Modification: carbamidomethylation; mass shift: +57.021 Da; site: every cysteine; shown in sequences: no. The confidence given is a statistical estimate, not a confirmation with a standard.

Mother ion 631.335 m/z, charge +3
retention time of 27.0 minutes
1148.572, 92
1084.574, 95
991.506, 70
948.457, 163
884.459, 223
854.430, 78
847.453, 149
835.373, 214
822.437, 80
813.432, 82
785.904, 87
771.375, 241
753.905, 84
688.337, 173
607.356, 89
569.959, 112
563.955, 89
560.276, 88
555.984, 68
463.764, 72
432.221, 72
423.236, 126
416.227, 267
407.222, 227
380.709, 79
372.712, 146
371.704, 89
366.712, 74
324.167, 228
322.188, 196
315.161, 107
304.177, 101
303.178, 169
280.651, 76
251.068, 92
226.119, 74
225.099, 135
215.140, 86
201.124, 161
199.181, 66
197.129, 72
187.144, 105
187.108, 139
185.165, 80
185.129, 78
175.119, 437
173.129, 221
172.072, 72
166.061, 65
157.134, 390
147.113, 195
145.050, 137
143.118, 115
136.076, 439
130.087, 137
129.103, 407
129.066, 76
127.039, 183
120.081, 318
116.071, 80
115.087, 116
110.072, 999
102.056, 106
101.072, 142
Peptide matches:
1. AIHSVVHSIIM[+15.9949]QQEQR	confident
Modifications: oxidation on M11
Elemental formula: C80H134N26O25S
Theoretical neutral mass: 1890.9734 Da
Fragment annotation:
| m/z | ion |
|---|---|
| 101.07 | immonium Q |
| 102.06 | immonium E |
| 110.07 | immonium H |
| 157.13 | a2 |
| 173.13 | int. SI-CO |
| 175.12 | y1 |
| 185.13 | b2 |
| 187.11 | int. SV |
| 201.12 | int. SI |
| 225.10 | int. HS |
| 303.18 | y2 |
| 322.19 | b3 |
| 324.17 | int. HSV |
| 372.71 | b7^2 |
| 407.22 | b8-H2O^2 |
| 416.23 | b8^2 |
| 423.24 | int. HSVV |
| 432.22 | y3 |
| 463.76 | b9-H2O^2 |
| 560.28 | y4 |
| 569.96 | y14^3 |
| 607.36 | b6 |
| 688.34 | y5 |
| 753.91 | y13-CH4SO^2 |
| 771.38 | y6-CH4SO |
| 785.90 | y13^2 |
| 813.43 | b8-H2O |
| 822.44 | y14-CH4SO^2 |
| 835.37 | y6 |
| 854.43 | y14^2 |
| 884.46 | y7-CH4SO |
| 948.46 | y7 |
| 1084.57 | y9-CH4SO |
| 1148.57 | y9 |

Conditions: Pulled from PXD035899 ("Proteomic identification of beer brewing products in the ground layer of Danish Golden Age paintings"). Conditions of this sample: material: painting ground layer (canvas). Digestion was done with trypsin. The spectra come from Q Exactive HF, and fragmentation was by HCD.